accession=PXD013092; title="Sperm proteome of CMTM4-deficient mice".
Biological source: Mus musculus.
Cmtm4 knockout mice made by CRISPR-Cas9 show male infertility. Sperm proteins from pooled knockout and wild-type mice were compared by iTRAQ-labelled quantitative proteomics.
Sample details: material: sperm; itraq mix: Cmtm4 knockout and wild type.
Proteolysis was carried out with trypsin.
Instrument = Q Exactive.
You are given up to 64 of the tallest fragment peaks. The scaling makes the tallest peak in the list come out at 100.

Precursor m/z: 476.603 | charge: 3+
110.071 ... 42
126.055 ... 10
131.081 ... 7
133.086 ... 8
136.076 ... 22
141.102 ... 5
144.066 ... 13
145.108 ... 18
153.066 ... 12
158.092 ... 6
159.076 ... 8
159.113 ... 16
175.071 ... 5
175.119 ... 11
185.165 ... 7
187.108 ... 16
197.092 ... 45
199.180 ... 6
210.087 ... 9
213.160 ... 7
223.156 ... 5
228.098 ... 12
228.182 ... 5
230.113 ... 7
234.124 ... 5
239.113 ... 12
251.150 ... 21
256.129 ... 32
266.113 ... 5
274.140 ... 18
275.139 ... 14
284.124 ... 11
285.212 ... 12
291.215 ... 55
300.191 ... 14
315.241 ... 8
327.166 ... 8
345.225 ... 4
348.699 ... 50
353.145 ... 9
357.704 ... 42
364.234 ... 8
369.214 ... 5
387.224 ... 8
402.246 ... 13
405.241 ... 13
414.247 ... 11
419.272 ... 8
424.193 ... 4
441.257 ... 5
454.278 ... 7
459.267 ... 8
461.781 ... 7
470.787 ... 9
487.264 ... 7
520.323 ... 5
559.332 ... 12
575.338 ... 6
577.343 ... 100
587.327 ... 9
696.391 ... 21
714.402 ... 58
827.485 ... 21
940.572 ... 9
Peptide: [Acetyl]-TASSVLLHTGQK[iTRAQ4plex] (confidence 99%)
Modifications: acetylation on the N-terminus and an iTRAQ 4-plex tag on K12
Chemical formula: C59[13C]3H106N17[15N]O20
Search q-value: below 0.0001
Observed mass: 1426.787 Da
Peak assignments: 110.071 imm(H), 131.081 int AS-CO, 144.066 b1+, 145.108 tag ion, 159.076 int AS, 175.071 int SS, 185.165 int VL-CO, 187.108 a2+, 197.092 b2-H2O+, 213.160 int VL, 223.156 int LH-CO, 239.113 int HT, 251.150 int LH, 274.140 a3+, 284.124 b3-H2O+, 291.215 y1+, 300.191 int SVL, 348.699 y5-H2O++, 357.704 y5++, 364.234 int LLH, 387.224 int SSVL, 402.246 y2-NH3+, 405.241 y6-H2O++, 414.247 y6++, 419.272 y2+, 424.193 int HTGQ, 459.267 y3-NH3+, 461.781 y7-H2O++, 470.787 y7++, 520.323 y8++, 559.332 y4-H2O+, 577.343 y4+, 696.391 b7-H2O+, 714.402 b7+, 827.485 y6+, 940.572 y7+